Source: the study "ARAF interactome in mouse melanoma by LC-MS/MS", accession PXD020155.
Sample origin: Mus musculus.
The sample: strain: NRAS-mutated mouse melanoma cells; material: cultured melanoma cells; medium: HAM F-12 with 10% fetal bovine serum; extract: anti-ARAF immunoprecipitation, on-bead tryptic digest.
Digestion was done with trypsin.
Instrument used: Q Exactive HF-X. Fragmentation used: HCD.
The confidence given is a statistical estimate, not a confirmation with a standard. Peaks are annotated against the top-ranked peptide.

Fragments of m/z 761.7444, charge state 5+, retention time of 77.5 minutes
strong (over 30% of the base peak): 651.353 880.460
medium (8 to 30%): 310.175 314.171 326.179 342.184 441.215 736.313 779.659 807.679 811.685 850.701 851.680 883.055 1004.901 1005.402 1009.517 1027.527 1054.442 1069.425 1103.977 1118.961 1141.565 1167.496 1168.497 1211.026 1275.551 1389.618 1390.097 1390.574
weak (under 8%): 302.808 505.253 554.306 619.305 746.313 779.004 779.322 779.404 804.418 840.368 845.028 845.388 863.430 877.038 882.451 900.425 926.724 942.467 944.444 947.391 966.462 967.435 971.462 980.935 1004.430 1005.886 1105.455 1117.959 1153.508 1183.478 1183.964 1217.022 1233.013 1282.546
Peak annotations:
mz,ion
310.175,y2
441.215,y3
554.306,y4
651.353,y5
326.179,y5 2+
779.404,y6
880.460,y7
1027.527,y8
314.171,b3
966.462,b14 2+
1153.508,b17 2+
1211.026,b18 2+
807.679,b18 3+
1275.551,b19 2+
850.701,b19 3+
883.055,b20 3+
1389.618,b21 2+
926.724,b21 3+
863.430,y7-NH3
1009.517,y8-H2O
505.253,y8-H2O 2+
619.305,y10-H2O 2+
342.184,internal PLM
Candidate peptides:
#1 DVVVDLVC[+305.0682]YRRNGHNEMDEPMFTQPLMYK - 0.30